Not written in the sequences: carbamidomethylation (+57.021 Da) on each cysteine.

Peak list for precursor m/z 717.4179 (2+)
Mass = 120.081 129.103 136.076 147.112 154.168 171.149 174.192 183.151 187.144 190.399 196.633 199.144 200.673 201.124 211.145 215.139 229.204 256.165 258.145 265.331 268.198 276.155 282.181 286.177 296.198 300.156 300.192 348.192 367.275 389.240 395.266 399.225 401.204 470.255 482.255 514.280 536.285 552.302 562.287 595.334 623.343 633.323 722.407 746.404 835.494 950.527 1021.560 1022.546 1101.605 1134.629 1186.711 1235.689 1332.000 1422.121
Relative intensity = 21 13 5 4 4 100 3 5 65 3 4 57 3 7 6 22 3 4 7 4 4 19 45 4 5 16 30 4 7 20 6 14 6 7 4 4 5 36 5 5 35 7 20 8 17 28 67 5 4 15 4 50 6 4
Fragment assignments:
  147.112 y1
  276.155 y2
  389.240 y3
  552.302 y4
  623.343 y5
  722.407 y6
  835.494 y7
  950.527 y8
  1021.560 y9
  1134.629 y10
  1235.689 y11
  199.144 b2
  300.192 b3
  129.103 y1-H2O
  258.145 y2-H2O
  282.181 b3-H2O
  395.266 b4-H2O
  171.149 a2
  187.144 TI-CO internal
  201.124 VT internal
  215.139 TI internal
  286.177 TIA internal
  300.156 IAD internal
  348.192 AYL internal
  399.225 ADLV internal
  401.204 TIAD internal
  136.076 imm. Y
Matches:
1) VVTIADLVAYLEK (confidence 99%)
Molecular formula: C67H112N14O20
Calculated monoisotopic mass: 1432.8177 Da
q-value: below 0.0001
Measured neutral mass: 1432.821 Da

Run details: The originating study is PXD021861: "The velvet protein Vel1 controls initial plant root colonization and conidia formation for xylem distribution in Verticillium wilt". The specimen is from Verticillium dahliae JR2. Conditions of this sample: strain: JR2; material: mycelium; medium: potato dextrose medium; time: 72 h growth; extract: GFP-Trap affinity pull-down. Protease used: trypsin. The experiment used Q Exactive HF as its mass spectrometer. Multiply charged fragments may be listed at their singly charged m/z, since the data were charge-deconvoluted.